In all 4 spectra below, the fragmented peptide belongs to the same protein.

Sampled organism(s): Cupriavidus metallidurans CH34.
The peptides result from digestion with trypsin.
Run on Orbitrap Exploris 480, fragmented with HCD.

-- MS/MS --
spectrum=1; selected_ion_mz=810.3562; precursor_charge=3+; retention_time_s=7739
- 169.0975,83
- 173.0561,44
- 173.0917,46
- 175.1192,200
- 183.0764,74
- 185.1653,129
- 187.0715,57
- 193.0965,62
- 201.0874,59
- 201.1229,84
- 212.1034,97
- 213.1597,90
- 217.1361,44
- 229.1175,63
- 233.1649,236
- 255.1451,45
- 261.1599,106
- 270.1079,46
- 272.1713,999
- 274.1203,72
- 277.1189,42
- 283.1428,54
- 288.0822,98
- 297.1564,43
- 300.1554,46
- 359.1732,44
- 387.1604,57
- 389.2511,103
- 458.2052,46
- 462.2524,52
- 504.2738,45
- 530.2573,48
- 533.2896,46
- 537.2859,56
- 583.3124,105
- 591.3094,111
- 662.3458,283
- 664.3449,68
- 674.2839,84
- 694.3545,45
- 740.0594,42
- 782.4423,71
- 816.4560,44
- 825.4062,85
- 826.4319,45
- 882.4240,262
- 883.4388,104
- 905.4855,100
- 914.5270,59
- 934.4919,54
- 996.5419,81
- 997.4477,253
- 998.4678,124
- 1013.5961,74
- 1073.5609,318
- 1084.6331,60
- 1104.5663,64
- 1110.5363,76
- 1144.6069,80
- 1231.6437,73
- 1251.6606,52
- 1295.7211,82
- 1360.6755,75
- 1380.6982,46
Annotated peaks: 173.0561 = b2; 175.1192 = y1; 288.0822 = b3; 300.1554 = IDA internal; 389.2511 = y3; 504.2738 = y4; 591.3094 = y5; 662.3458 = y6; 674.2839 = b6; 825.4062 = y7; 882.4240 = y8; 997.4477 = y9; 1110.5363 = y10
Interpretation: DGDLC(+57.02)LIDAGC(+57.02)ELDGYASDITR
Confidence: confident, 99%
Probable co-eluting peptide: LFEGTPAQMLASLDK (2+), giving 261.1599 = b2; 462.2524 = y4; 533.2896 = y5; 1073.5609 = y10; 1360.6755 = y13

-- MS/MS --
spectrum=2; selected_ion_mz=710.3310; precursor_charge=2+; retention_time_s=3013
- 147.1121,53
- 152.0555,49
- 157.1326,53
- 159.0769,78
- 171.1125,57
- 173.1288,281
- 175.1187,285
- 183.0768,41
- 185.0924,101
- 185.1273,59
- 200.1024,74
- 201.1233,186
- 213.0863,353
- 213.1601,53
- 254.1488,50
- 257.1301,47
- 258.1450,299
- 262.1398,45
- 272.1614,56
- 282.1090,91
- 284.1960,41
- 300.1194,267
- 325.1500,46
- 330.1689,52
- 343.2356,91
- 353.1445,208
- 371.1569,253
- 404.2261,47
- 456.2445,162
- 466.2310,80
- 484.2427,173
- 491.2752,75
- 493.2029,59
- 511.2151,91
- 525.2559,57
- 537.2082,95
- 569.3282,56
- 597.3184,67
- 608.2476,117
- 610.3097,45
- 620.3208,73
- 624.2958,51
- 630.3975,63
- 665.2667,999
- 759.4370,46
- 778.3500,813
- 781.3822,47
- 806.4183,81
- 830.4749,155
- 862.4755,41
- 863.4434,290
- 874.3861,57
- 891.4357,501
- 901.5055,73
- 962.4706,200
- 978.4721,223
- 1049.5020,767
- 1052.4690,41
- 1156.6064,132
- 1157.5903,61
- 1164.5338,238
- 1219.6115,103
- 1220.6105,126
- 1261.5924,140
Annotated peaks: 157.1326 = AL-CO internal; 159.0769 = b2; 171.1125 = LG internal; 175.1187 = y1; 185.0924 = PD-CO internal; 185.1273 = AL internal; 213.0863 = PD internal; 254.1488 = SAL-H2O internal; 272.1614 = SAL internal; 282.1090 = PDS-H2O internal; 284.1960 = LLG internal; 300.1194 = PDS internal; 353.1445 = b4-H2O; 371.1569 = b4; 484.2427 = PDSAL internal; 511.2151 = b6-H2O; 525.2559 = y10++; 537.2082 = y4; 608.2476 = y5; 624.2958 = b7-H2O; 665.2667 = y6; 778.3500 = y7; 891.4357 = y8; 962.4706 = y9; 1049.5020 = y10; 1164.5338 = y11; 1261.5924 = y12
Interpretation: SAPDSALLGAC(+57.02)SDR
Confidence: confident, 99%
Probable co-eluting peptide: AQGM(+15.99)DAAELIQTR (2+), giving 200.1024 = b2; 404.2261 = y3; 630.3975 = y5; 759.4370 = y6; 830.4749 = y7; 901.5055 = y8

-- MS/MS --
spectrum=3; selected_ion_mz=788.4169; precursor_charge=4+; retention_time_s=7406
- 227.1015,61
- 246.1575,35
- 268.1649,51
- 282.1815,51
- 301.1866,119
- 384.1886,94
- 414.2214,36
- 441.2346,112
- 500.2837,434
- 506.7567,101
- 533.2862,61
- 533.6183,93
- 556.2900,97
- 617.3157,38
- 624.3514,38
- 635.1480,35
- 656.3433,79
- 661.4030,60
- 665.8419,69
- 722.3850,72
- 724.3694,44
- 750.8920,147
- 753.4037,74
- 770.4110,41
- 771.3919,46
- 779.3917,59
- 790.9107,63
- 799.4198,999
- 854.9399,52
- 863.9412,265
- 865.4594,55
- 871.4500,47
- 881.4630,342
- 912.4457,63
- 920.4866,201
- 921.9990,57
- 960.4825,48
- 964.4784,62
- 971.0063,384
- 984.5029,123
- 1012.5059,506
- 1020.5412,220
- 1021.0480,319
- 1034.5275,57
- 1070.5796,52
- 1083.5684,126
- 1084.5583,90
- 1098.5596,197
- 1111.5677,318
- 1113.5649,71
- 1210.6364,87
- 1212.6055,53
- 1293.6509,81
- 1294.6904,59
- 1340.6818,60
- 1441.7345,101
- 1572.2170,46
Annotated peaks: 227.1015 = EP internal; 268.1649 = PGI internal; 384.1886 = y3-NH3; 414.2214 = b3; 441.2346 = b8++; 500.2837 = y4; 506.7567 = b9++; 533.2862 = y14+++; 533.6183 = y14+++ isotope; 556.2900 = b10++; 624.3514 = b5; 656.3433 = b12++; 665.8419 = y11++; 722.3850 = y12++; 750.8920 = y13++; 753.4037 = b6; 790.9107 = y14-NH3++; 799.4198 = y14++; 854.9399 = y15-H2O++; 863.9412 = y15++; 881.4630 = b8; 912.4457 = y8; 920.4866 = y16++; 971.0063 = y17++; 984.5029 = a9; 1012.5059 = b9; 1020.5412 = y18++; 1021.0480 = y18++ isotope; 1111.5677 = b10; 1210.6364 = b11
Interpretation: AWRPLEAGMVVTIEPGIYVRPAEDVPER
Confidence: confident, 99%

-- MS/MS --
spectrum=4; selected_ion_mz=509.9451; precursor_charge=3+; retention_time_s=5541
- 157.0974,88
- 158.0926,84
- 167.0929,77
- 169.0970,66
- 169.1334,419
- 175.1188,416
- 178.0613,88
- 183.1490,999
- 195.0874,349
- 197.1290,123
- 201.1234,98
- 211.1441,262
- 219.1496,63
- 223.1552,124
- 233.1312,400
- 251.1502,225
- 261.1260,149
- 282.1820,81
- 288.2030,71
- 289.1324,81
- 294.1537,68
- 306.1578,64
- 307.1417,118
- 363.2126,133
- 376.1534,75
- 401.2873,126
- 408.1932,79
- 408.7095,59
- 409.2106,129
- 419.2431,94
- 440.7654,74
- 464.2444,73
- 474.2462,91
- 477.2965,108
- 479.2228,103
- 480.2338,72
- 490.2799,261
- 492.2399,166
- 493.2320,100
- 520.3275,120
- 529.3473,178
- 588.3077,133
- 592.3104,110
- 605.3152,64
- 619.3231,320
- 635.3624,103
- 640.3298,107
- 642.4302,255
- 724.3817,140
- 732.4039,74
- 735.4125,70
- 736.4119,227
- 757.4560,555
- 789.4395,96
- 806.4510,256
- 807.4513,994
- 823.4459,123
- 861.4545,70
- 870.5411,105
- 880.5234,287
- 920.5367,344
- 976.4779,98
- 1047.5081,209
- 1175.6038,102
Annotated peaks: 157.0974 = b2; 158.0926 = y1-NH3; 175.1188 = y1; 289.1324 = y2-NH3; 306.1578 = y2; 419.2431 = y3; 480.2338 = y8-NH3++; 490.2799 = y4; 588.3077 = y10++; 619.3231 = y5; 732.4039 = y6; 861.4545 = y7; 976.4779 = y8; 1047.5081 = y9; 1175.6038 = y10
Interpretation: GVPVKADEIEALMR
Confidence: confident, 99%
Probable co-eluting peptide: M(+15.99)LDIQLLR (2+), giving 261.1260 = b2; 288.2030 = y2; 376.1534 = b3; 401.2873 = y3; 529.3473 = y4; 642.4302 = y5; 757.4560 = y6; 870.5411 = y7

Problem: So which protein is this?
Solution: Xaa-Pro aminopeptidase (pepP, Q1LRA8).

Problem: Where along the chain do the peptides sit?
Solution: SAPDSALLGACSDR (2-15), DGDLCLIDAGCELDGYASDITR (261-282), AWRPLEAGMVVTIEPGIYVRPAEDVPER (393-420), GVPVKADEIEALMR (445-458).

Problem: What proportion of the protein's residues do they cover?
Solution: Sequence coverage: 78/465 residues, 17%.